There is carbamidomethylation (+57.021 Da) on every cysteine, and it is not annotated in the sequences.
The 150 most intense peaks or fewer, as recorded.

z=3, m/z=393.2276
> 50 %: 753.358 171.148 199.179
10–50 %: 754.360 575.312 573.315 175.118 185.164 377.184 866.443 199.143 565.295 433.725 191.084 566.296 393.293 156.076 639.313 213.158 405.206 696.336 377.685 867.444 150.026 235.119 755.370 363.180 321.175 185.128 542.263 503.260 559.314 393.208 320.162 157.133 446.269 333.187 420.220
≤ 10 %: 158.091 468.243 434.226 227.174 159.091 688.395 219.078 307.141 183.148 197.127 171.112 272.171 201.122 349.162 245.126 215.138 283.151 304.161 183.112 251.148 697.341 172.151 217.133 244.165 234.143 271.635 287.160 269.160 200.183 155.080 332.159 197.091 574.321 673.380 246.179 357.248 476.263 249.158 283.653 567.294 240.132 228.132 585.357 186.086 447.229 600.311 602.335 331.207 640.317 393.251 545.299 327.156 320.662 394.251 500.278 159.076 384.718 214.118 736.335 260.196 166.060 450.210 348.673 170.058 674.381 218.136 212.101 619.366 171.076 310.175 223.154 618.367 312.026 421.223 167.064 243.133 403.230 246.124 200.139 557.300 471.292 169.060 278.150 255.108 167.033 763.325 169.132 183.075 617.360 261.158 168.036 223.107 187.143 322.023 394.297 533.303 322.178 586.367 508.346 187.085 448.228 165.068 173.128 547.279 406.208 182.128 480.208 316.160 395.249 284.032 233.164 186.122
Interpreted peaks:
mz,ion
468.243,y4
565.295,y5
283.151,y5^2
696.336,y6
348.673,y6^2
753.358,y7
377.184,y7^2
866.443,y8
433.725,y8^2
213.158,b2
736.335,y7-17
185.164,a2
283.653,y5^2 isotope
377.685,y7^2 isotope
434.226,y8^2 isotope
697.341,y6 isotope
754.360,y7 isotope
755.370,y7 2nd isotope
867.444,y8 isotope
Interpretation: VLVLGMPGYTK - 0.98
Mods: none | Formula: C55H92N12O14S | Calculated monoisotopic mass: 1176.6577 Da | Intensity explained: 29% | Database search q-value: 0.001 | Observed mass: 1176.661 Da

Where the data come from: Digested with trypsin. The spectra were recorded on Q Exactive.